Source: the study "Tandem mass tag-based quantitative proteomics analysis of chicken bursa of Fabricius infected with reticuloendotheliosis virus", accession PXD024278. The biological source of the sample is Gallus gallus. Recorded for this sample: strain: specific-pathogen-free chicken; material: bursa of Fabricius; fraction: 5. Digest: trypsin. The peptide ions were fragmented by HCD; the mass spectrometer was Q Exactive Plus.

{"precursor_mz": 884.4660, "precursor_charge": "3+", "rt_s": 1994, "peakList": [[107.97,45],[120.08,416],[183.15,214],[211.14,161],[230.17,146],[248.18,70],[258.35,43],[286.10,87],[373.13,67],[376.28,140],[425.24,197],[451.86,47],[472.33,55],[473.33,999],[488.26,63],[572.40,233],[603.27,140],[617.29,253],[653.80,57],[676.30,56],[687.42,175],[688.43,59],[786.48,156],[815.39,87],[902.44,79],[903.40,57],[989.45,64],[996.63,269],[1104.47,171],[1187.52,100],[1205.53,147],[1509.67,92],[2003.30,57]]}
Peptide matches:
1. (tmt)-EEEPTSSDTFVGFPIVDVPK(tmt) - 0.99
Intensity explained: 81%
Backbone bonds with an ion: 13 of 19
Organism: Gallus gallus
Order taken from the database: E1-E2, P4-T5, F10-F13, P14-I15
Matched peaks: imm. F (120.08), internal PI-CO (183.15), internal PI (211.14), tag ion (230.17), y1 (376.28), internal PIVD (425.24), y2 (473.33), b2 (488.26), y3 (572.40), b3 (617.29), y4 (687.42), y5 (786.48), b5 (815.39), b6 (902.44), b7 (989.45), y7 (996.63), b8 (1104.47), b9-H2O (1187.52), b9 (1205.53)